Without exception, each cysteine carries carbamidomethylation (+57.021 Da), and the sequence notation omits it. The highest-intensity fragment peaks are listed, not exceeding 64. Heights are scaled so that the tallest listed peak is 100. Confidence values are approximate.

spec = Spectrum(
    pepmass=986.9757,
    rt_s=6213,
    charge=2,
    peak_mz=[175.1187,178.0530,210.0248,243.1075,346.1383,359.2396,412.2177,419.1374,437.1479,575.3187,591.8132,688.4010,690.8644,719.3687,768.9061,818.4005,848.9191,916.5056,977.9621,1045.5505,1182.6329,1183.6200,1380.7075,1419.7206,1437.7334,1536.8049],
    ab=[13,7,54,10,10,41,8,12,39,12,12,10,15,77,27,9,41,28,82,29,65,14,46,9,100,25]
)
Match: EFCVGPTHEEVITDLAR, 99%
Elemental formula: C85H133N23O29S
Mass error: +0.4 ppm
Bond coverage: 11 of 16
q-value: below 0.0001
Protein: Proline--tRNA ligase (proS, Q9I502)
Location: 103-119
Taxon: Pseudomonas aeruginosa
Precursor neutral mass: 1971.937 Da
Fragment assignments: {"175.1187": "y1", "359.2396": "y3", "419.1374": "b3-H2O", "437.1479": "b3", "575.3187": "y5", "591.8132": "y10(2+)", "688.4010": "y6", "690.8644": "y12(2+)", "719.3687": "y13(2+)", "768.9061": "y14(2+)", "848.9191": "y15(2+)", "916.5056": "y8", "977.9621": "precursor-H2O(2+)", "1045.5505": "y9", "1380.7075": "y12", "1419.7206": "y13-H2O", "1437.7334": "y13", "1536.8049": "y14"}

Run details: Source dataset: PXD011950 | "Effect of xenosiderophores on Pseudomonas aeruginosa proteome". organism=Pseudomonas aeruginosa PAO1. Recorded for this sample: strain: PAO1; material: cell lysate; medium: iron-starvation medium. The digesting enzyme was trypsin. Data acquired on Q Exactive.